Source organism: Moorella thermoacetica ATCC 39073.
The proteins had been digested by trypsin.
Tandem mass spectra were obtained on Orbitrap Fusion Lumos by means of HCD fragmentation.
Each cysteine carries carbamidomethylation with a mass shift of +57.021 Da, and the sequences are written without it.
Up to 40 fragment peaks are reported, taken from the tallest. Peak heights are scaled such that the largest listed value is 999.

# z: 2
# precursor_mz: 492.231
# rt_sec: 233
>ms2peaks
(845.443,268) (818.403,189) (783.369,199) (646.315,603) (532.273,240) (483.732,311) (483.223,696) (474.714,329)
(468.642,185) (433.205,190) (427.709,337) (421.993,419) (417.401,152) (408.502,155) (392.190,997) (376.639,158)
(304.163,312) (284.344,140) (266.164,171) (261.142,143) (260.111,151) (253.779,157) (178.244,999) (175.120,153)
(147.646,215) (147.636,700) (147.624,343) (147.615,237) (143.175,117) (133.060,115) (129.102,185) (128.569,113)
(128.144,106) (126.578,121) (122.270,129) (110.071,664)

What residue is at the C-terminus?
Arginine (R).

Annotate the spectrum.
y6++ 392.190, precursor-H2O++ 483.223, imm(H) 110.071, y5 646.315, y7++ 427.709, y2 304.163, y4 532.273, y6 783.369, y3 433.205, y1 175.120

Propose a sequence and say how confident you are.
EAHNVEER
Estimated confidence: 0.99

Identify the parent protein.
5-carboxymethyl-2-hydroxymuconate delta-isomerase (Moth_1492, Q2RID8), residues 121 to 128; the same sequence is also encoded elsewhere (other genes: 2).

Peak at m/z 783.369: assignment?
You are looking at y6 at m/z 783.369, which corresponds to the last 6 residues (HNVEER), charge 1+.

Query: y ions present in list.
y1, y2, y3, y4, y5, y6 and y7.